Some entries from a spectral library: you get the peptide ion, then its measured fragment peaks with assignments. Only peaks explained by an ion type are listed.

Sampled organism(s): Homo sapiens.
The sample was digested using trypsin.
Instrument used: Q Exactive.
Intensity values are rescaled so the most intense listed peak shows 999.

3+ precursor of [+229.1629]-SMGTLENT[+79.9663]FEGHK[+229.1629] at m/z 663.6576
(110.071 390) "Imm-H"
(120.081 325) "Imm-F"
(167.093 66) "internal GH-CO"
(195.087 65) "internal GH"
(230.170 999) "intact tag"
(257.170 199) "y2²⁺"
(285.681 97) "y3²⁺"
(317.201 148) "b1"
(341.196 61) "y4-H2O²⁺"
(376.275 845) "y1"
(420.246 47) "a2"
(448.242 106) "b2"
(505.263 187) "b3"
(513.334 165) "y2"
(570.356 328) "y3"
(578.316 169) "a4"
(588.300 140) "b4-H2O"
(606.311 525) "b4"
(681.391 86) "y4-H2O"
(691.401 114) "a5"
(699.398 138) "y4"
(701.387 60) "b5-H2O"
(719.395 264) "b5"
(820.444 75) "a6"
(846.464 66) "y5"
(848.436 231) "b6"
(962.479 145) "b7"
(1045.515 62) "b8-H3PO4"
Certainty: near certain, 99%

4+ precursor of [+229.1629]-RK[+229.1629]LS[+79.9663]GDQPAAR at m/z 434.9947
(112.087 154) "Imm-R-NH3"
(158.092 340) "y1-NH3"
(175.118 868) "y1"
(193.639 132) "b1²⁺"
(207.626 232) "y4²⁺"
(229.129 213) "y2-NH3"
(230.170 646) "intact tag"
(240.133 106) "internal PAA"
(246.155 282) "y2"
(300.165 107) "y3-NH3"
(317.192 748) "y3"
(363.754 226) "b2-NH3²⁺"
(397.218 161) "y4-NH3"
(410.499 82) "p-H3PO4⁴⁺"
(410.747 114) "p-H3PO4⁴⁺ isotope"
(414.245 999) "y4"
(420.295 153) "b3-NH3²⁺"
(491.830 152) "b5-H3PO4²⁺"
(525.276 471) "y5-NH3"
(542.303 218) "y5"
(549.344 498) "b6-H3PO4²⁺"
(613.373 158) "b7-H3PO4²⁺"
Certainty: near certain, 99%

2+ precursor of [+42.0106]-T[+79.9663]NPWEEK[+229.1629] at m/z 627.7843
(159.091 182) "Imm-W"
(212.103 441) "internal NP"
(230.170 383) "intact tag"
(240.097 999) "b2-H3PO4"
(256.144 415) "internal PW-CO"
(284.139 259) "internal PW"
(316.129 26) "internal WE"
(337.150 147) "b3-H3PO4"
(376.275 523) "y1"
(402.210 44) "y4-NH3²⁺"
(413.182 70) "internal PWE"
(450.245 20) "y5-H2O²⁺"
(459.248 18) "y5²⁺"
(487.308 104) "y2-H2O"
(505.317 630) "y2"
(616.349 310) "y3-H2O"
(634.359 879) "y3"
(802.428 26) "y4-H2O"
(803.412 89) "y4-NH3"
(820.437 490) "y4"
(899.480 22) "y5-H2O"
(917.490 218) "y5"
Certainty: near certain, 99%

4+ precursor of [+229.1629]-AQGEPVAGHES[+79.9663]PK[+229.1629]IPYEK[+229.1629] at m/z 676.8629
(110.071 698) "Imm-H"
(167.092 85) "internal GH-CO"
(169.133 127) "internal PV-CO"
(195.087 97) "internal GH"
(197.128 42) "internal PV"
(230.170 738) "intact tag"
(266.124 49) "internal AGH"
(267.108 57) "internal HE"
(273.212 59) "a1"
(301.207 152) "b1"
(376.275 306) "y1"
(429.264 168) "b2"
(455.316 65) "internal PK[+229.1629]"
(469.261 42) "b3-NH3"
(486.287 207) "b3"
(505.316 128) "y2"
(538.786 40) "b9²⁺"
(568.401 80) "internal PK[+229.1629]I"
(587.334 277) "a4"
(603.308 47) "b10²⁺"
(615.328 999) "b4"
(637.818 61) "b11-H3PO4²⁺"
(666.917 232) "y7²⁺"
(668.379 106) "y3"
(701.427 75) "y8-H3PO4²⁺"
(712.382 106) "b5"
(765.433 679) "y4"
(765.948 93) "y9-H3PO4²⁺"
(783.454 90) "a6"
(811.449 177) "b6"
(854.488 41) "a7"
(878.516 70) "y5"
(882.484 125) "b7"
(939.506 243) "b8"
Certainty: near certain, 99%

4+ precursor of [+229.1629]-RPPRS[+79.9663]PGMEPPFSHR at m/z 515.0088
(110.071 461) "Imm-H"
(112.087 121) "Imm-R-NH3"
(155.081 157) "internal PG"
(158.092 131) "y1-NH3"
(175.119 621) "y1"
(225.098 190) "internal SH"
(227.102 161) "internal EP"
(230.170 460) "intact tag"
(295.150 99) "y2-NH3"
(301.830 85) "b5³⁺"
(312.177 109) "y2"
(322.168 128) "y5²⁺"
(353.187 380) "b7³⁺"
(368.741 81) "b4²⁺"
(370.694 120) "y6²⁺"
(382.182 108) "y3-NH3"
(386.271 159) "b1"
(399.209 348) "y3"
(403.252 488) "b5-H3PO4²⁺"
(480.290 79) "b7-H3PO4²⁺"
(520.764 106) "b7-NH3²⁺"
(529.282 171) "b7²⁺"
(546.275 389) "y4"
(610.331 146) "b9-H3PO4²⁺"
(626.304 103) "y5-NH3"
(643.329 999) "y5"
(740.382 325) "y6"
Certainty: near certain, 99%

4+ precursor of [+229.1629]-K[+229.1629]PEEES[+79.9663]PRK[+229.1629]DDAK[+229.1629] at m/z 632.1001
(230.170 999) "intact tag"
(294.217 188) "b1²⁺"
(376.276 91) "y1"
(407.265 85) "b3²⁺"
(429.930 310) "y7³⁺"
(447.312 412) "y2"
(536.307 80) "b5²⁺"
(559.431 91) "a1"
(562.341 150) "y3"
(570.818 241) "b6-H3PO4²⁺"
(587.428 297) "b1"
(607.605 850) "p-H3PO4⁴⁺"
(607.855 806) "p-H3PO4⁴⁺ isotope"
(644.392 283) "y7²⁺"
(677.368 72) "y4"
(813.526 53) "b3"
(920.992 221) "y12-H3PO4²⁺"
(1140.630 79) "b6-H3PO4"
Certainty: near certain, 99%